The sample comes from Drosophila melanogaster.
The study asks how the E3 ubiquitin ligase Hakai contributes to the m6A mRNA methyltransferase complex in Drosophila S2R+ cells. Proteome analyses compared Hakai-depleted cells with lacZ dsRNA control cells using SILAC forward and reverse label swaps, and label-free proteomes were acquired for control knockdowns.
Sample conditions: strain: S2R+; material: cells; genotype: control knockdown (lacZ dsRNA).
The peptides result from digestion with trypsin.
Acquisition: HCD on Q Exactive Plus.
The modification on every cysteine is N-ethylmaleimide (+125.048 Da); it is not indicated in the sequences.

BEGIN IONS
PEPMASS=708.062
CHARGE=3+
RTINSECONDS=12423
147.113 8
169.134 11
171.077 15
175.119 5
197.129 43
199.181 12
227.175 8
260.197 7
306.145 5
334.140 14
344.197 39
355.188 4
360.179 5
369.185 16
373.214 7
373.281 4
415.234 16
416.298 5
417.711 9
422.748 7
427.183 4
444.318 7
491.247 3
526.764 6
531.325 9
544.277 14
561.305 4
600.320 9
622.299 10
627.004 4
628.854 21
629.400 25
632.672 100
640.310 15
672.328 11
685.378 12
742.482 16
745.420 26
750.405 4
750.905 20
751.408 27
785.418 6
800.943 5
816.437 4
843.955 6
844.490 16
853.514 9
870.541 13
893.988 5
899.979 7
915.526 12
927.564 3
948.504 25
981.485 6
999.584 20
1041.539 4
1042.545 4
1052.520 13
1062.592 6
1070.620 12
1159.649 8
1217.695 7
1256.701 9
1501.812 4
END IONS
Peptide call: ILPPATWSPPFAVDVDKLR
P(correct): 0.99
Other contenders: none close
Modifications: none; Molecular formula: C101H156N24O26; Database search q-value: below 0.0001; Measured neutral mass: 2121.164 Da; Order not shown by the fragments: P4-S8, D14-V15, K17-L18
Annotation: 175.119 -> y1, 199.181 -> a2, 227.175 -> b2, 373.214 -> y6²⁺, 415.234 -> internal-PFAV, 416.298 -> y3, 422.748 -> y7²⁺, 531.325 -> y4, 600.320 -> y16³⁺, 628.854 -> y11²⁺, 632.672 -> y17³⁺, 640.310 -> internal-PPATWS, 745.420 -> y6, 844.490 -> y7, 899.979 -> y16²⁺, 915.526 -> y8, 948.504 -> y17²⁺, 1062.592 -> y9, 1159.649 -> y10, 1256.701 -> y11